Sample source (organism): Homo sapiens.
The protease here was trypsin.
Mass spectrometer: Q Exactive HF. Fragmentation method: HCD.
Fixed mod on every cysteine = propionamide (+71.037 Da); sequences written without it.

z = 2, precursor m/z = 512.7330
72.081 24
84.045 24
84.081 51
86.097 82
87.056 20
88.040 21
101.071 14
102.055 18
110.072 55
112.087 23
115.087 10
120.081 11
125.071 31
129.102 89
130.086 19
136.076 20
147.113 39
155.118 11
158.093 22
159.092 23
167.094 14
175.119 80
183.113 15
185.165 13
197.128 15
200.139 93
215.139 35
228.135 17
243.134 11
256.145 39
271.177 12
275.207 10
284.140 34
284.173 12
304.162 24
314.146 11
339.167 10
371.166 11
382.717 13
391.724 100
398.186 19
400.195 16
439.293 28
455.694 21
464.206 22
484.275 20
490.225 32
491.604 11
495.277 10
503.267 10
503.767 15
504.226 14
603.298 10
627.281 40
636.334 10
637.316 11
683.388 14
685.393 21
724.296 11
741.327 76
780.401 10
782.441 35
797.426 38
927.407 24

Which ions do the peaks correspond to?
175.119: y1+ | 304.162: y2+ | 490.225: y4+ | 627.281: y5+ | 314.146: y5++ | 741.327: y6+ | 371.166: y6++ | 927.407: y7+ | 464.206: y7++ | 284.140: b2+ | 398.186: b3+ | 158.093: y1-NH3+ | 724.296: y6-NH3+ | 455.694: y7-NH3++ | 256.145: a2+ | 84.045: imm. E-H2O | 87.056: imm. N | 102.055: imm. E | 110.072: imm. H | 112.087: imm. R-NH3 | 159.092: imm. W

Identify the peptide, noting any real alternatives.
PWNHGEER 0.99

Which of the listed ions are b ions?
b2 and b3.

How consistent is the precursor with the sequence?
Compared with the calculated m/z (512.7334), the error amounts to -0.8 ppm.

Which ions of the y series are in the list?
y1, y2, y4, y5, y6 and y7.

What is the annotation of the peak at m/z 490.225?
At m/z 490.225 the ion is y4+, which denotes the last 4 residues (GEER), charge 1+.